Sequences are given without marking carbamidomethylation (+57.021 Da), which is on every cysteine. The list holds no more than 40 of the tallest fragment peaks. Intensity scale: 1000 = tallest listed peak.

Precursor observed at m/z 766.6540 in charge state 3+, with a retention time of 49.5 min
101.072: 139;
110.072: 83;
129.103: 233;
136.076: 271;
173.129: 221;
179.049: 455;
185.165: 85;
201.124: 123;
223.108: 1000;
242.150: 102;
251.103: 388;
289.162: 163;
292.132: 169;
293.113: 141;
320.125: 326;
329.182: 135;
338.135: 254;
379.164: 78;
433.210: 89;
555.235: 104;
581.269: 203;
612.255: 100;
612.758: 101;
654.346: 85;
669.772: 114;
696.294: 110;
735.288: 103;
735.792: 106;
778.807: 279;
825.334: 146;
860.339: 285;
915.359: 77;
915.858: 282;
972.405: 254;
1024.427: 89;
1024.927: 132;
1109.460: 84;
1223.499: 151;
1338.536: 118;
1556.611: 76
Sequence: TYAVQYSM(+15.99)DGGHFEDYQ(+0.98)GGR [0.90]
Monoisotopic mass: 2296.9331 Da
Precursor error: +3.1 ppm
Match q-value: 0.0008
Neutral mass: 2296.940 Da
What each peak is: immonium Q at 101.072; immonium H at 110.072; immonium Y at 136.076; y3 at 289.162; y9(2+) at 555.235; y5 at 581.269; y11(2+) at 612.255; y11(2+) M+1 at 612.758; y12(2+) at 669.772; y6 at 696.294; y7 at 825.334; y8 at 972.405; y9 at 1109.460; y11 at 1223.499; y12 at 1338.536

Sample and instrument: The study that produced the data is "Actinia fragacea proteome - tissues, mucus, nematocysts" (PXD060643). The sample was taken from Actinia fragacea. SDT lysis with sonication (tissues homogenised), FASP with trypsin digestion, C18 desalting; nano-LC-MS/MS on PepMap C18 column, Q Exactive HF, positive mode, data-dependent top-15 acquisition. Digest: trypsin. The spectra come from Q Exactive HF, and fragmentation was by HCD.